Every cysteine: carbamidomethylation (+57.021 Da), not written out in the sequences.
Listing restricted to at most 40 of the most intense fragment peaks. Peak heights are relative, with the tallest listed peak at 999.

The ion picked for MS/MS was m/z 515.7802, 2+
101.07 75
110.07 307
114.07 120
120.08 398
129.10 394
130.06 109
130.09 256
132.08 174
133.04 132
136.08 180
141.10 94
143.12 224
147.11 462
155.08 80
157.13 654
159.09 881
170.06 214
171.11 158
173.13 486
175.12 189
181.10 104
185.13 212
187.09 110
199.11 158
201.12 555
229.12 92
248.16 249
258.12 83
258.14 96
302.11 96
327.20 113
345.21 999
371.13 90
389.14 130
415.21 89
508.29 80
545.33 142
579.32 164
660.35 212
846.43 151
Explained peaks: 147.11: y1 +K, 248.16: y2 +T, 345.21: y3 +P, 545.33: y5 +SL, 660.35: y6 +D, 846.43: y7 +W, 185.13: b2 +LA, 129.10: y1-H2O, 130.09: y1-NH3, 327.20: y3-H2O, 415.21: y7-NH3^2, 157.13: a2, 171.11: int. PT-CO, 173.13: int. SL-CO, 181.10: int. PT-H2O, 199.11: int. PT, 201.12: int. SL, 258.12: int. AW, 302.11: int. WD, 371.13: int. WDS-H2O, 389.14: int. WDS, 159.09: imm. W
Best candidate: LAWDSLPTK (0.99)
Modified residues: none; Chemical formula: C48H75N11O14; Precursor error: -3.5 ppm; Matched intensity: 70%; Bonds covered: 6 of 8; Protein match: Prothrombin (F2, P18292); Measured neutral mass: 1029.546 Da; Order not shown by the fragments: L1-A2, S5-L6

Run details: This one is from Rattus norvegicus. The peptides result from digestion with trypsin.